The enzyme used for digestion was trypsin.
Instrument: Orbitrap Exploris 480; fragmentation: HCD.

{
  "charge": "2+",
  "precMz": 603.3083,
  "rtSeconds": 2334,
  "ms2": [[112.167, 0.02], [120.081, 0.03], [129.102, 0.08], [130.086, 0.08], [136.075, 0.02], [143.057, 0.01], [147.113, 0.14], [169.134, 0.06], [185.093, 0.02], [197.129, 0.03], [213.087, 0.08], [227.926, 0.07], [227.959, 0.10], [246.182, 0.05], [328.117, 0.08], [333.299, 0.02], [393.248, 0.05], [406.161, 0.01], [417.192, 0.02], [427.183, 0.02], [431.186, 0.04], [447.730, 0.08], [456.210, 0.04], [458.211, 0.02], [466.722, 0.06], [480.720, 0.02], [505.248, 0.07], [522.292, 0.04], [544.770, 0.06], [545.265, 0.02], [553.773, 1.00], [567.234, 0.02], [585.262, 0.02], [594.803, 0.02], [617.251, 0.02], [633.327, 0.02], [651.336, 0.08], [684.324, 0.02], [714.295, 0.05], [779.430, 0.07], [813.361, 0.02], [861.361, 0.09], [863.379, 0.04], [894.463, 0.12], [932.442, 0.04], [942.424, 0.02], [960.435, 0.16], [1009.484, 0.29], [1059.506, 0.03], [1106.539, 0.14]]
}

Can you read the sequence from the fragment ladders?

A precursor at m/z 603.3083 with charge 2+ means a neutral mass of 1204.602 Da.

y-ion ladder, read starting at the C-terminus, from H2O plus a proton (19.018):
y1 147.113: +128.095 = K
y2 246.182: +99.069 = V
y3 393.248: +147.066 = F
y4 522.292: +129.044 = E
y5 651.336: +129.044 = E
y6 779.430: +128.094 = K
y7 894.463: +115.033 = D
y8 1009.484: +115.021 = D
y9 1106.539: +97.055 = P
Remaining mass between the last y ion and MH+: 99.07 = V

b ladder as read from the N-terminus, with a proton (1.007) as the base:
b2 197.129: +196.122 = a mass that would fit P + V
b4 427.183: +230.054 = perhaps D + D
b6 684.324: +257.141 = a mass that would fit E + K, or R + T
b7 813.361: +129.037 = E
b8 960.435: +147.074 = F
b9 1059.506: +99.071 = V
Last b -> MH+ - H2O (whole peptide): 128.09 = K

The peptide matched here is VPDDKEEFVK; its mass is calculated as 1204.598 Da.

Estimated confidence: 99%
Fragment ions: 147.113 = y1, 246.182 = y2, 393.248 = y3, 522.292 = y4, 651.336 = y5, 779.430 = y6, 894.463 = y7, 447.730 = y7(2+), 1009.484 = y8, 505.248 = y8(2+), 1106.539 = y9, 553.773 = y9(2+), 197.129 = b2, 427.183 = b4, 684.324 = b6, 813.361 = b7, 960.435 = b8, 480.720 = b8(2+), 1059.506 = b9, 129.102 = y1-H2O, 130.086 = y1-NH3, 633.327 = y5-H2O, 544.770 = y9-H2O(2+), 545.265 = y9-NH3(2+), 942.424 = b8-H2O, 169.134 = a2, 932.442 = a8, 594.803 = precursor-NH3(2+), 185.093 = internal-PD-CO, 213.087 = internal-PD, 328.117 = internal-PDD, 406.161 = internal-EEF, 456.210 = internal-PDDK, 714.295 = internal-PDDKEE, 120.081 = immonium F